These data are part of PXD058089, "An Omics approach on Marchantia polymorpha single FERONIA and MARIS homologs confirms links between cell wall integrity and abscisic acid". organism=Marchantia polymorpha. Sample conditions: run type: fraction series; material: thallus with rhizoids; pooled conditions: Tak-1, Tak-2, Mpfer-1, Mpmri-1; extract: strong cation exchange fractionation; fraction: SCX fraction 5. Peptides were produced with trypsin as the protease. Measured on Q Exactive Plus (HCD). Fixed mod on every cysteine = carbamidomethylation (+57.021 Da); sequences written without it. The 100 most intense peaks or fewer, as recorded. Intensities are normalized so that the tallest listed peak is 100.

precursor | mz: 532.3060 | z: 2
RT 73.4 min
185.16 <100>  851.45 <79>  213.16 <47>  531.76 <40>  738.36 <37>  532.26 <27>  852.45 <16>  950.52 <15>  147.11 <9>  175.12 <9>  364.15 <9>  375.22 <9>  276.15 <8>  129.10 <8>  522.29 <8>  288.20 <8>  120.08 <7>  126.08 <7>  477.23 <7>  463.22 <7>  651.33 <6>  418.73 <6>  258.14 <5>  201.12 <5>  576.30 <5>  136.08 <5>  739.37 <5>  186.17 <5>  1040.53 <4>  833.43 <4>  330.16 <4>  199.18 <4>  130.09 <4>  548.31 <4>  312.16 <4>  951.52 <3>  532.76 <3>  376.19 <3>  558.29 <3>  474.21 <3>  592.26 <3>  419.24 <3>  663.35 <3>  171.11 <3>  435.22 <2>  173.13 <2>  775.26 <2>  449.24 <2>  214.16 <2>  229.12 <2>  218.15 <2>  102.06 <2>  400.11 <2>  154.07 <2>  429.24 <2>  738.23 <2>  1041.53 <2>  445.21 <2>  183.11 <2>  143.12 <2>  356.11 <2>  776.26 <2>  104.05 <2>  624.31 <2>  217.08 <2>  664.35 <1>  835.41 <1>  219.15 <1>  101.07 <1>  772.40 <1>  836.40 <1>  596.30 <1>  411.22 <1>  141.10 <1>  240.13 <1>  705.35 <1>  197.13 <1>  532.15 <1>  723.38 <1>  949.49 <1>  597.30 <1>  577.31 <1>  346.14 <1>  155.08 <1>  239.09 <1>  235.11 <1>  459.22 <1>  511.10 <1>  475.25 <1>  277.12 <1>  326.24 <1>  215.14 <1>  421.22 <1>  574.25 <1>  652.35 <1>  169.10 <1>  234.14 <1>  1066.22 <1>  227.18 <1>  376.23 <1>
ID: IVISEFVEK
P(correct): 99%
Calculated monoisotopic mass: 1062.5961 Da
Explained intensity: 68%
Bonds covered: 8 of 8
Observed mass: 1062.597 Da
Interpreted peaks:
147.11,y1
276.15,y2
375.22,y3
522.29,y4
651.33,y5
738.36,y6
851.45,y7
950.52,y8
213.16,b2
326.24,b3
129.10,y1-H2O
130.09,y1-NH3
258.14,y2-H2O
833.43,y7-H2O
185.16,a2
173.13,internal IS-CO
183.11,internal IS-H2O
201.12,internal IS
217.08,internal SE
229.12,internal VE
277.12,internal EF
312.16,internal ISE-H2O
330.16,internal ISE
346.14,internal SEF-H2O
364.15,internal SEF
376.19,internal EFV
463.22,internal SEFV
477.23,internal ISEF
102.06,E immonium
120.08,F immonium
186.17,a2 iso1
214.16,b2 iso1
376.23,y3 iso1
739.37,y6 iso1
852.45,y7 iso1
951.52,y8 iso1